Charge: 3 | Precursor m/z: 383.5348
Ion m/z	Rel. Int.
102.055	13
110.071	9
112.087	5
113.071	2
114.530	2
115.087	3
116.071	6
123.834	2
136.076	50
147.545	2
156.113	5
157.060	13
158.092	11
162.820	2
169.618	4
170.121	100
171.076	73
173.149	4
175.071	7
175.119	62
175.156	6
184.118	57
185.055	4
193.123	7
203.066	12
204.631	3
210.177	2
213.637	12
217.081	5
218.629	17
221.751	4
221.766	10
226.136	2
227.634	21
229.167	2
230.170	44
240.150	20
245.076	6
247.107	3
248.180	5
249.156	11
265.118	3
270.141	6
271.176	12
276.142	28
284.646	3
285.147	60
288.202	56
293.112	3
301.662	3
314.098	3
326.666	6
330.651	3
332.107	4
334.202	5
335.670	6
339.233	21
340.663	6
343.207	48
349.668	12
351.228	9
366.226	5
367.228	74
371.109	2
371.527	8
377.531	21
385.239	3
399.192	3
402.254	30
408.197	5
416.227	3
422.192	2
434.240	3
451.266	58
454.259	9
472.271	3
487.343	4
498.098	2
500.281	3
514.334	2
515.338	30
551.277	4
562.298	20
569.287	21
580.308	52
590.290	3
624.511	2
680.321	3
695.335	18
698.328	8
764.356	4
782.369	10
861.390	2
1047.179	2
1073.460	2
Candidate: [+229.1629]-HSDEYLR
Confidence: 0.99
Modified residues: a TMT 6/10/11-plex tag on the N-terminus
Molecular formula: C47[13C]4H78N13[15N]O16
Theoretical neutral mass: 1147.5825 Da
Error: +0.1 ppm
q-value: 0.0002
Observed mass: 1147.583 Da
Assigned peaks: {"y1 +R": 175.119, "y2 +L": 288.202, "y3 +Y": 451.266, "y3^2": 226.136, "y4 +E": 580.308, "y5 +D": 695.335, "y6 +S": 782.369, "b1 +[+229.1629]-H": 367.228, "b1^2": 184.118, "b2 +S": 454.259, "b2^2": 227.634, "b3 +D": 569.287, "b3^2": 285.147, "b4 +E": 698.328, "b4^2": 349.668, "b5 +Y": 861.390, "y1-NH3": 158.092, "y2-NH3": 271.176, "y3-NH3": 434.240, "y4-H2O": 562.298, "y6-H2O": 764.356, "b2-H2O^2": 218.629, "b3-H2O": 551.277, "b3-H2O^2": 276.142, "b4-H2O": 680.321, "b4-H2O^2": 340.663, "b5-H2O^2": 422.192, "a1": 339.233, "parent-H2O^3": 377.531, "internal SD-CO": 175.071, "internal SD-H2O": 185.055, "internal SD": 203.066, "internal DE-CO": 217.081, "internal DE": 245.076, "internal EY-CO": 265.118, "internal EY": 293.112, "internal SDE-H2O": 314.098, "internal SDE": 332.107, "imm E": 102.055, "imm H": 110.071, "imm R-NH3": 112.087, "imm Y": 136.076, "whole tag": 230.170}

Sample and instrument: Species: Oceanidesulfovibrio marinus. Experimental condition: run type: fraction series; strain: CS1; material: cells. The digestion used trypsin. Spectra from Q Exactive Plus, fragmentation method HCD.